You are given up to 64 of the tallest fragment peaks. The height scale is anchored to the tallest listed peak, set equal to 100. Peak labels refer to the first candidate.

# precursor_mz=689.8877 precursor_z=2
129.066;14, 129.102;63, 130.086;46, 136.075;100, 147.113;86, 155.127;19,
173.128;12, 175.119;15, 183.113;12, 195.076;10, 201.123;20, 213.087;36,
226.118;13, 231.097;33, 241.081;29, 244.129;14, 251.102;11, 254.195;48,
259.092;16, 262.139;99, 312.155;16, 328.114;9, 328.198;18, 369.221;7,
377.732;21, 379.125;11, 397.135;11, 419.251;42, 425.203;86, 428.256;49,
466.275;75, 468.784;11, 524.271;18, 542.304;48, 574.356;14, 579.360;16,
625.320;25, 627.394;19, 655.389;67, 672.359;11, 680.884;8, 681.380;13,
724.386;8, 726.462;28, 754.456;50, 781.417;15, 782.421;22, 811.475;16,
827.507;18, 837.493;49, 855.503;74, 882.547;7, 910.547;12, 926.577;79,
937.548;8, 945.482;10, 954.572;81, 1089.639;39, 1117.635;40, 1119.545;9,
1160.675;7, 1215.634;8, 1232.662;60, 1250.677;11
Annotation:
| m/z | ion |
|---|---|
| 136.08 | immonium Y |
| 262.14 | y2 |
| 147.11 | y1 |
| 425.20 | y3 |
| 954.57 | b9 |
| 926.58 | a9 |
| 855.50 | b8 |
| 655.39 | b6 |
| 129.10 | y1-H2O |
| 1232.66 | b11 |
| 754.46 | b7 |
| 837.49 | b8-H2O |
| 428.26 | b8++ |
| 542.30 | b5 |
| 130.09 | y1-NH3 |
| 419.25 | b8-H2O++ |
| 1117.64 | b10 |
| 1089.64 | a10 |
| 726.46 | a7 |
| 625.32 | y5 |
| 377.73 | b7++ |
| 201.12 | int. VT |
| 627.39 | a6 |
| 524.27 | y4 |
| 328.20 | b6++ |
| 827.51 | a8 |
| 244.13 | y2-H2O |
| 681.38 | p-NH3++ |
| 183.11 | int. VT-H2O |
| 173.13 | int. VT-CO |
| 468.78 | b9-H2O++ |
| 680.88 | p-H2O++ |
| 724.39 | y6 |
| 1215.63 | b11-NH3 |
| 937.55 | b9-NH3 |
| 369.22 | b7-NH3++ |
First choice: RAVSQIVTVYDK
How sure: 0.99
Chemical formula: C61H103N17O19 | Matched intensity: 74% | Bonds covered: 7 of 11 | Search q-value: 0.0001 | Measured neutral mass: 1377.761 Da

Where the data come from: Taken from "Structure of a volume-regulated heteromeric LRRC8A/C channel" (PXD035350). Species in the dataset: Homo sapiens and Mus musculus. Protease used: trypsin. Spectra from Orbitrap Exploris 480.